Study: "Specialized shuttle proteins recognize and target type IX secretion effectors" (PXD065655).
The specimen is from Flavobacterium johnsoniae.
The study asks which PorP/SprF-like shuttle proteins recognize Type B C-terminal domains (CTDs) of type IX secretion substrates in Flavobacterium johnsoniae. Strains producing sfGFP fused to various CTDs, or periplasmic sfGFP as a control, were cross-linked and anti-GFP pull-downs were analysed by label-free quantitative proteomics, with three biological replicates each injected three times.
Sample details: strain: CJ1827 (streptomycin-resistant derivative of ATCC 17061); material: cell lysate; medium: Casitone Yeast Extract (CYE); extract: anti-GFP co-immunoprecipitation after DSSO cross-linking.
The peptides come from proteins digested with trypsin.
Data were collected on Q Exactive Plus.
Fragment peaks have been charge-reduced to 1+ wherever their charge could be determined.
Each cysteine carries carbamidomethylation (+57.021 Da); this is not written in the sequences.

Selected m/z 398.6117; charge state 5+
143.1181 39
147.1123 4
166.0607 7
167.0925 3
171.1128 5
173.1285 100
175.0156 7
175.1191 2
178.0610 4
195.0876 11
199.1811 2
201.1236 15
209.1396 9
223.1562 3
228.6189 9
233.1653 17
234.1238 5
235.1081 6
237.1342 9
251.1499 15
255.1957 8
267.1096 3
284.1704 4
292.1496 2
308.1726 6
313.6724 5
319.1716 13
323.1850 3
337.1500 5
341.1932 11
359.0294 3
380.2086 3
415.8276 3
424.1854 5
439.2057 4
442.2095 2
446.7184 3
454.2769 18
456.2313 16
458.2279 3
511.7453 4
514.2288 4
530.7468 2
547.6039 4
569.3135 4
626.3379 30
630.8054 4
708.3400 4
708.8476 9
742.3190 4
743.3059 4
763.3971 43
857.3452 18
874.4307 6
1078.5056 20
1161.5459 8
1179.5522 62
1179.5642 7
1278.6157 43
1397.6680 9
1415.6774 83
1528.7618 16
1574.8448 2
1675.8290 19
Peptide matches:
1. SILFLHVTGEEHGLHGSR (0.99)
Modifications: none
Formula: C88H137N27O26
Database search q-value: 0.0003
Neutral mass: 1988.022 Da
Fragment annotation: 175.12 = y1, 319.17 = y3, 456.23 = y4, 228.62 = y4(2+), 569.31 = y5, 626.34 = y6, 313.67 = y6(2+), 763.40 = y7, 446.72 = y8(2+), 1078.51 = y10, 1179.55 = y11, 1278.62 = y12, 1415.68 = y13, 708.34 = y13(2+), 1528.76 = y14, 1675.83 = y15, 201.12 = b2, 439.21 = y4-NH3, 874.43 = y8-H2O, 530.75 = y10-H2O(2+), 1161.55 = y11-H2O, 630.81 = y12-H2O(2+), 1397.67 = y13-H2O, 173.13 = a2, 143.12 = int. GL-CO, 167.09 = int. HG-CO, 171.11 = int. GL, 195.09 = int. HG, 209.14 = int. HV-CO, 223.16 = int. LH-CO, 237.13 = int. HV, 251.15 = int. LH, 267.11 = int. EH, 308.17 = int. HGL